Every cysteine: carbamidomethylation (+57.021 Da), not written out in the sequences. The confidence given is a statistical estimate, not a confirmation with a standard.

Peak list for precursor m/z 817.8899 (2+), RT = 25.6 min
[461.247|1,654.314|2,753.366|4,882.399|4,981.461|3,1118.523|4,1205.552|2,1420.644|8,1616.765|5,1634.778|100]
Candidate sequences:
1) TINTSHVEYETANR (confidence 99%)
Calculated monoisotopic mass: 1633.7696 Da | Error: -2.7 ppm | Intensity explained: 93% | Bond coverage: 6 of 13 | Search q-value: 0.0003 | Source protein: Elongation factor Tu (tuf, A5FIJ9) | Peptide ends: one end was not made by the enzyme
Annotated peaks: [(1634.778, "prec"), (1420.644, "y12"), (882.399, "y7"), (1118.523, "y9"), (981.461, "y8"), (1205.552, "y10"), (654.314, "b6"), (461.247, "y4")]

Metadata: The sample was taken from Flavobacterium johnsoniae. The protein sample was treated with trypsin for digestion. Measured on timsTOF Pro.